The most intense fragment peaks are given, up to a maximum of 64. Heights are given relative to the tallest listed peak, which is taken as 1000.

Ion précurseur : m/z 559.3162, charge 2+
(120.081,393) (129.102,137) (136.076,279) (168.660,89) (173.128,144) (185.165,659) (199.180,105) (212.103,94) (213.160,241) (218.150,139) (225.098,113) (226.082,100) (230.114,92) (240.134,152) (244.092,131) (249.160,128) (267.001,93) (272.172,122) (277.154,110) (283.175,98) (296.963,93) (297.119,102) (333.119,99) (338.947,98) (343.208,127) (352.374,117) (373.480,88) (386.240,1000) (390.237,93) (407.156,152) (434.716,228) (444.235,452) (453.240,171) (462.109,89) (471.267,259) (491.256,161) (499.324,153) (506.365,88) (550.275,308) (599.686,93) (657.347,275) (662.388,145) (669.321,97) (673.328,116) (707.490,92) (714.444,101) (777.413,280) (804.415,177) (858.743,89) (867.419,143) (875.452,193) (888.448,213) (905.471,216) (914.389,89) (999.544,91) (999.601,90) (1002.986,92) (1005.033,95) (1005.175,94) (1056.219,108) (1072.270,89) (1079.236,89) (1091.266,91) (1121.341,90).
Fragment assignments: 386.240 y4; 185.165 a2; 444.235 y8-H2O++; 777.413 y7; 136.076 Y immonium; 213.160 b2; 905.471 y8; 888.448 y8-NH3; 453.240 y8++; 499.324 y5; 407.156 int(QDY); 240.134 int(PAA); 662.388 y6; 218.150 y2; 129.102 y1-H2O
Matches:
1) VLQDYIPAAK (high, 99%)
Calculated mass: 1116.6179 Da
Precursor error: -0.1 ppm
Intensity explained: 42%
Bond coverage: 6 of 9
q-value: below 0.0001
Protein's organism: Chlamydomonas reinhardtii

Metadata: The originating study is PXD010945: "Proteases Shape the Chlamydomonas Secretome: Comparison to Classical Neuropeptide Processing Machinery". Sample organism: Chlamydomonas reinhardtii. Sample details: material: soluble secretome of mating gametes; extract: SDS-PAGE gel slice, tryptic digest. Protein cleavage by trypsin. Data were collected on Orbitrap Fusion.